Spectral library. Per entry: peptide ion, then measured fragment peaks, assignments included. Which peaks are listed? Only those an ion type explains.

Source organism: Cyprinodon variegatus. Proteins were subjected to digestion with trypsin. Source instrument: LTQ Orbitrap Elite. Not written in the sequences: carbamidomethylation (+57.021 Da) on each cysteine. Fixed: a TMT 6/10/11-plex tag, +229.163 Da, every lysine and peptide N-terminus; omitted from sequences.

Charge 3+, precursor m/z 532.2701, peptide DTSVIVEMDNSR
102.055; 31% [imm E]
104.053; 14% [imm M]
175.119; 20% [y1]
230.170; 43% [cleaved tag]
245.125; 16% [y2-NH3]
359.167; 12% [y3-NH3]
376.194; 34% [y3]
446.245; 33% [b2]
491.222; 18% [y4]
505.283; 29% [a3]
515.269; 33% [b3-H2O]
604.351; 59% [a4]
614.335; 18% [b4-H2O]
622.261; 35% [y5]
632.345; 100% [b4]
745.429; 40% [b5]
751.301; 50% [y6]
850.373; 17% [y7]
Match probability: 0.99

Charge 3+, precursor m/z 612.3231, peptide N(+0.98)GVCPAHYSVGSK
110.071; 100% [imm H]
133.043; 24% [imm C(cam)]
136.076; 10% [imm Y]
230.170; 45% [cleaved tag]
273.135; 9% [internal HY-CO]
301.130; 6% [internal HY]
329.127; 4% [internal CPA]
331.163; 7% [internal SVGS]
345.197; 32% [b1]
376.275; 17% [y1]
402.219; 11% [b2]
463.308; 9% [y2]
473.292; 15% [a3]
501.287; 43% [b3]
520.329; 39% [y3]
599.779; 3% [b9-H2O++]
619.397; 20% [y4]
633.322; 13% [a4]
661.317; 57% [b4]
706.429; 48% [y5]
758.369; 11% [b5]
801.412; 34% [a6]
829.407; 66% [b6]
869.491; 28% [y6]
938.468; 20% [a7]
966.467; 11% [b7]
1006.546; 4% [y7]
Match probability: 0.99

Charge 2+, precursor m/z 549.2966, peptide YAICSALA
133.043; 14% [imm C(cam)]
136.076; 6% [imm Y]
185.128; 10% [y2-H2O]
203.139; 12% [y2]
230.170; 24% [cleaved tag]
365.240; 9% [a1]
393.233; 19% [b1]
436.277; 12% [a2]
464.271; 100% [b2]
577.355; 49% [b3]
709.389; 16% [a4]
737.385; 47% [b4]
796.418; 16% [a5]
806.408; 20% [b5-H2O]
824.418; 32% [b5]
867.459; 11% [a6]
895.455; 9% [b6]
Match probability: 0.98

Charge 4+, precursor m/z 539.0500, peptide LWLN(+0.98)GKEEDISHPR
102.055; 14% [imm E]
110.072; 36% [imm H]
158.093; 5% [y1-NH3]
159.092; 35% [imm W]
175.119; 25% [y1]
197.104; 8% [internal SH-CO]
201.124; 5% [internal IS]
205.119; 7% [y3++]
225.098; 15% [internal SH]
230.170; 85% [cleaved tag]
248.636; 4% [y4++]
255.145; 28% [y2-NH3]
272.172; 65% [y2]
315.259; 31% [a1]
343.254; 100% [b1]
409.231; 19% [y3]
415.287; 10% [internal GK]
479.237; 5% [y4-NH3]
496.263; 61% [y4]
501.338; 72% [a2]
529.334; 76% [b2]
530.315; 8% [internal N(+0.98)GK]
544.329; 5% [internal GKE]
609.347; 30% [y5]
642.417; 15% [b3]
659.358; 5% [internal N(+0.98)GKE]
724.374; 16% [y6]
757.445; 17% [b4]
853.416; 6% [y7]
1143.726; 14% [a6]
1171.724; 29% [b6]
1272.776; 9% [a7]
1300.767; 8% [b7]
1396.742; 24% [y10]
1511.760; 24% [y11]
1544.834; 44% [b9]
Match probability: 0.99